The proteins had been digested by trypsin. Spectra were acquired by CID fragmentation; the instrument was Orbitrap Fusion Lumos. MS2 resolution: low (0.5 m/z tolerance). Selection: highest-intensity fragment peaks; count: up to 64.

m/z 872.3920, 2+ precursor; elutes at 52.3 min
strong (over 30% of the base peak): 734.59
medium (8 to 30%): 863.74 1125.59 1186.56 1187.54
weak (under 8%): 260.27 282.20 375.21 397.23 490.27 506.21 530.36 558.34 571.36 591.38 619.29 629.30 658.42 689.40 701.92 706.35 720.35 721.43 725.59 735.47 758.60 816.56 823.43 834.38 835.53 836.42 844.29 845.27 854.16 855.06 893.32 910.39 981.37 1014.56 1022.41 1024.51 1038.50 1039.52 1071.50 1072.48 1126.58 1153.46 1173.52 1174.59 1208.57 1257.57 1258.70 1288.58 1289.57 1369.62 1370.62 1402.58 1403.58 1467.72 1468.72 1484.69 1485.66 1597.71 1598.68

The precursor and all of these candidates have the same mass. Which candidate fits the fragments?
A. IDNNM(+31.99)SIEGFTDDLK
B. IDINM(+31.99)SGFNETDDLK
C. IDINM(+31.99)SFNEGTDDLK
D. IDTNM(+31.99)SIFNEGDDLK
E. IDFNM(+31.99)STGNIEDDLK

B, which is IDINM(+31.99)SGFNETDDLK. b and y ions matched to peaks: 9 for A, 21 for B, 16 for C, 7 for D and 9 for E.

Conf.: 0.90
Fragment matches: 260.27 is y2, 375.21 is y3, 490.27 is y4, 619.29 is b5, 689.40 is b6-NH3, 706.35 is b6, 720.35 is y6, 758.60 is y13²⁺, 834.38 is y7, 835.53 is y7+i, 863.74 is prec-H2O²⁺, 893.32 is b8-NH3, 910.39 is b8, 981.37 is y8, 1024.51 is b9, 1038.50 is y9, 1039.52 is y9+i, 1125.59 is y10, 1126.58 is y10+i, 1153.46 is b10, 1288.58 is y11, 1289.57 is y11+i, 1369.62 is b12, 1402.58 is y12, 1467.72 is b13-NH3, 1468.72 is b13-NH3+i, 1484.69 is b13, 1485.66 is b13+i, 1597.71 is b14, 1598.68 is b14+i